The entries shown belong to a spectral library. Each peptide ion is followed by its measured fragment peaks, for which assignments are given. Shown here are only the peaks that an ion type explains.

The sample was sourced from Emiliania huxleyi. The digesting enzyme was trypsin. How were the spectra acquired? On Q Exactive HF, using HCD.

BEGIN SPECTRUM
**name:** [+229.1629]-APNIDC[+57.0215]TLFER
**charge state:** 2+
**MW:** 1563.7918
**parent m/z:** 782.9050
120.08 <8> imm F
158.09 <4> y1-NH3
175.12 <19> y1
230.17 <100> whole tag
273.21 <25> a1
301.21 <25> b1
434.20 <2> y3-NH3
440.21 <5> internal-PNID
512.30 <7> b3
625.39 <2> b4
740.41 <4> b5
825.39 <9> y6
940.42 <2> y7
1001.49 <2> b7
1264.60 <4> y10
END SPECTRUM
Reliability: 0.99

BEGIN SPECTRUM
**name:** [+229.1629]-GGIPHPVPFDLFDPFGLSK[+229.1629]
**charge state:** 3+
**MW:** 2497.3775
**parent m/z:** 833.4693
110.07 <15> imm H
120.08 <14> imm F
201.12 <4> internal-LS
207.12 <10> internal-PH-CO
217.13 <18> internal-PF-CO
230.17 <28> whole tag
235.12 <10> internal-PH
245.13 <7> internal-PF
287.19 <6> b1
316.22 <5> a2
344.21 <28> b2
346.21 <29> b5++
360.16 <32> internal-PFD
376.28 <18> y1
394.73 <5> b6++
429.30 <39> a3
444.27 <5> b7++
457.30 <100> b3
463.31 <15> y2
473.24 <4> internal-PFDL
554.35 <10> b4
633.41 <11> y4
663.41 <8> a5
691.41 <19> b5
877.54 <20> y6
END SPECTRUM
Reliability: 0.99

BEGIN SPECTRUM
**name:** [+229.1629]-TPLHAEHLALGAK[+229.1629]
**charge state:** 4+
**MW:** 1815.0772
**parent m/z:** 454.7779
110.07 <77> imm H
230.17 <100> whole tag
267.11 <5> internal-EH
331.22 <23> b1
338.15 <5> internal-HAE
339.71 <22> b4++
375.23 <11> b5++
376.28 <52> y1
430.29 <6> y2-NH3
439.75 <22> b6++
447.31 <16> y2
504.33 <32> y3
508.28 <28> b7++
513.36 <8> a3
541.36 <20> b3
617.42 <7> y4
678.41 <8> b4
878.49 <12> b6
END SPECTRUM
Reliability: 0.99

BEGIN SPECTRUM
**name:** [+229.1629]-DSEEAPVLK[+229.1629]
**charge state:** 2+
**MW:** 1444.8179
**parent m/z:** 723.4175
169.13 <5> internal-PV-CO
197.13 <5> internal-PV
230.17 <100> whole tag
317.20 <4> a1
345.20 <26> b1
376.28 <47> y1
404.23 <8> a2
432.23 <10> b2
489.36 <24> y2
533.28 <11> a3
561.27 <23> b3
588.43 <3> y3
662.32 <13> a4
685.48 <25> y4
690.31 <33> b4
733.36 <4> a5
756.52 <7> y5
761.35 <17> b5
858.40 <5> b6
929.48 <3> a7
957.47 <7> b7
1070.56 <4> b8
END SPECTRUM
Reliability: 0.99

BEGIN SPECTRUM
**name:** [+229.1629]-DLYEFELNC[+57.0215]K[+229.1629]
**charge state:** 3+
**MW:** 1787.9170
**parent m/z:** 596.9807
102.06 <13> imm E
120.08 <88> imm F
136.08 <16> imm Y
230.17 <100> whole tag
277.12 <6> internal-EF
345.20 <21> b1
376.28 <73> y1
430.29 <8> a2
458.28 <23> b2
536.31 <21> y2
621.34 <17> b3
633.32 <10> y3-NH3
650.35 <13> y3
750.39 <23> b4
897.45 <6> b5
END SPECTRUM
Reliability: 0.99

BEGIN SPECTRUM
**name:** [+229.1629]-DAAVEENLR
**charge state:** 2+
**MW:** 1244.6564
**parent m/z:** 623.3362
158.09 <8> y1-NH3
175.12 <27> y1
230.17 <100> whole tag
317.20 <4> a1
345.20 <10> b1
402.25 <5> y3
416.23 <6> b2
487.27 <14> b3
531.29 <3> y4
586.34 <8> b4
715.38 <4> b5
844.43 <3> b6
901.48 <6> y8
END SPECTRUM
Reliability: 0.99